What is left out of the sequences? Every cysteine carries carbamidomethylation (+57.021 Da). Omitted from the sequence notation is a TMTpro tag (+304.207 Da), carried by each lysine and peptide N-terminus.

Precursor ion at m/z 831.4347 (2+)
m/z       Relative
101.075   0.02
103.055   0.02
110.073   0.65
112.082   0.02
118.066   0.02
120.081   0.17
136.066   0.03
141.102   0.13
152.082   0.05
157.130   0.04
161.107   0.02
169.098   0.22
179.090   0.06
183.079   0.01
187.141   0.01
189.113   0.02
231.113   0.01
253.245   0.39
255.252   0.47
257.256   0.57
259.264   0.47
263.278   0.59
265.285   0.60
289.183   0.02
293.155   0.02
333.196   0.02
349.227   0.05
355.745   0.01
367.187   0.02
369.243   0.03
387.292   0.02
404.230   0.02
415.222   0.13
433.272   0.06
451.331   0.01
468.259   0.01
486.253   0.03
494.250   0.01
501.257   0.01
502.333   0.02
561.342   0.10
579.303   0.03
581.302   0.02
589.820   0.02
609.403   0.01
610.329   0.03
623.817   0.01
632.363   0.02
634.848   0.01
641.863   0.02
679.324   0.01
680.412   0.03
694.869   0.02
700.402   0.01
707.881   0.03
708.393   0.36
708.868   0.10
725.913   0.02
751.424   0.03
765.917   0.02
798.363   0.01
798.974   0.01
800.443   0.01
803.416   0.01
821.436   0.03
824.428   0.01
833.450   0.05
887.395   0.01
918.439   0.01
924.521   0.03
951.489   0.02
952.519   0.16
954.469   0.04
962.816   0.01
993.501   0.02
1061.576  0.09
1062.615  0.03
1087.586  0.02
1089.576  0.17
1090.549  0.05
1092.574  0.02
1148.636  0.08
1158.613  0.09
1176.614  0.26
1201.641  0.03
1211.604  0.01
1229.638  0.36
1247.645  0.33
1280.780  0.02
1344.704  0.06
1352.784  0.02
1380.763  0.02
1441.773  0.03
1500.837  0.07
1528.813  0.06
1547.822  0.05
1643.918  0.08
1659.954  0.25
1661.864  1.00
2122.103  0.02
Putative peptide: QQFPFHSAPALD
Estimated probability: 0.99
Competing matches: none close
Modifications: only the fixed ones
Explained intensity: 43%
Bond coverage: 9 of 11
Precursor neutral mass: 1660.855 Da
Termini: one end was not made by the enzyme
Assigned peaks: precursor = 1661.864 | H immonium = 110.073 | b3 = 708.393 | b8-H2O = 1229.638 | b8 = 1247.645 | b7 = 1176.614 | b6 = 1089.576 | F immonium = 120.081 | b5 = 952.519 | y4 = 415.222 | b2 = 561.342 | a6 = 1061.576 | b7-H2O = 1158.613 | b11 = 1528.813 | b9 = 1344.704 | b1 = 433.272 | y9 = 954.469 | y5 = 486.253 | a5 = 924.521 | a3 = 680.412 | y11-H2O = 1211.604

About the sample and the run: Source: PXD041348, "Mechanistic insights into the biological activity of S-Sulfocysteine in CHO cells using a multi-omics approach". The sample under study is from Cricetulus griseus. Conditions of this sample: run type: fraction series; strain: CHO-K1 GS; material: cells; extract: tryptic peptides, high pH reversed-phase fraction; fraction: fraction 3. The enzyme used for digestion was trypsin. The spectra were recorded on timsTOF Pro.